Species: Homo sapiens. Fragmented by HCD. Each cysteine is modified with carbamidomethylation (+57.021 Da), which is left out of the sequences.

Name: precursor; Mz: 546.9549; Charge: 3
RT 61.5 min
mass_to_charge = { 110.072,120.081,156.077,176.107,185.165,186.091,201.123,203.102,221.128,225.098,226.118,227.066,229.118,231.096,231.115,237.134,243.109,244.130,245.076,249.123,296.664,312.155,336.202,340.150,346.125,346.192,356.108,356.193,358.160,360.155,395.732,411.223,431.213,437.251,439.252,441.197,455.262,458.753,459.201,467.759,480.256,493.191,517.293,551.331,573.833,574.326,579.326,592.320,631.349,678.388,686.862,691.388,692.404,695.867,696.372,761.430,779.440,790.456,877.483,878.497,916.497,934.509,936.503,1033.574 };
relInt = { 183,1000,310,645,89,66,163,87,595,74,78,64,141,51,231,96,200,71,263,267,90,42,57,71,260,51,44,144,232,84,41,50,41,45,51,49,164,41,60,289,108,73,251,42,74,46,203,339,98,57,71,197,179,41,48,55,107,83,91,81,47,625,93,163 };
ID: FTEDLVGSVVHVLSH
Est. probability: 0.99
Mods: none
Monoisotopic mass: 1637.8413 Da
Intensity explained: 78%
Protein: MTOR-associated protein MEAK7 (MEAK7, Q6P9B6)
Location: 129-143
Order not shown by the fragments: F1-T2
Assigned peaks: 110.072 = imm(H); 120.081 = imm(F); 156.077 = y1+; 201.123 = internal-LS; 203.102 = internal-TE-CO; 221.128 = a2+; 225.098 = y2-H2O+; 226.118 = internal-VGS-H2O; 227.066 = internal-ED-H2O; 229.118 = internal-DL; 231.096 = internal-TE; 231.115 = b2-H2O+; 237.134 = internal-VH; 243.109 = y2+; 244.130 = internal-VGS; 245.076 = internal-ED; 249.123 = b2+; 296.664 = y5++; 336.202 = internal-VVH; 340.150 = internal-EDL-H2O; 346.125 = internal-TED; 356.193 = y3+; 358.160 = internal-EDL; 360.155 = b3-H2O+; 395.732 = y7++; 437.251 = y4-H2O+; 439.252 = y8++; 455.262 = y4+; 458.753 = y9-H2O++; 467.759 = y9++; 493.191 = b4+; 517.293 = y10++; 573.833 = y11++; 592.320 = y5+; 631.349 = y12++; 686.862 = y13-H2O++; 691.388 = y6+; 695.867 = y13++; 696.372 = y13++ M+1; 790.456 = y7+; 877.483 = y8+; 916.497 = y9-H2O+; 934.509 = y9+; 1033.574 = y10+